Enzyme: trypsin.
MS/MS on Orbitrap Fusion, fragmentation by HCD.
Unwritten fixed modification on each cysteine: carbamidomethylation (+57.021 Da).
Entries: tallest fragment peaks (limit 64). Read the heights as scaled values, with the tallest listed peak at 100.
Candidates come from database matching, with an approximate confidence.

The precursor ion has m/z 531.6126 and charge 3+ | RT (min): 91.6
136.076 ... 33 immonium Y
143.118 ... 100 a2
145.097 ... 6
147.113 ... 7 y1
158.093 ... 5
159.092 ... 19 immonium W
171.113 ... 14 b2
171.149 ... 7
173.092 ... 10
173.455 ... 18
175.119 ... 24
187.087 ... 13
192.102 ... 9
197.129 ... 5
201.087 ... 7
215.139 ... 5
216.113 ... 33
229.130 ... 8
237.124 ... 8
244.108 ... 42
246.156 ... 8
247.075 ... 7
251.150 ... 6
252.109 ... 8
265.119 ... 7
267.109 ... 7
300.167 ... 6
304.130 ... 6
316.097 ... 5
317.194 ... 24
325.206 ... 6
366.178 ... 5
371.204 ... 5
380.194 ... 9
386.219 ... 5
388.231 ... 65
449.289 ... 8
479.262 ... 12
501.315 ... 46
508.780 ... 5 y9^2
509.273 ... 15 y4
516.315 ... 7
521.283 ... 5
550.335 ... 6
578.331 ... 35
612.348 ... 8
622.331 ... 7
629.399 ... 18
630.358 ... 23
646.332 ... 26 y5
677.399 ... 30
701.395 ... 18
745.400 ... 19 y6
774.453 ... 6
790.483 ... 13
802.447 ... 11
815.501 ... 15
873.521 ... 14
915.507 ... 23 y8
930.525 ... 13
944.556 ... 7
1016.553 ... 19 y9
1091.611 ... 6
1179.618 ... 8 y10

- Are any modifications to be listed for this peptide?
  Nope.

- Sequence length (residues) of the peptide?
  Number of residues: 14.

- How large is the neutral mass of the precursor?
  1591.816 Da, i.e. (m/z − 1.00728) × 3.

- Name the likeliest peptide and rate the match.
  GIGWYTGIVHNTFK [high, 99%]
Probable co-eluting peptide: VVLHEVLTAELAAAR/3 at m/z 531.31, with y1 175.119, y2 246.156, y3 317.194, y4 388.231, b4 449.289, y5 501.315, b5 578.331, y6 630.358, b6 677.399, y7 701.395, b7 790.483, y8 802.447, b10 1091.611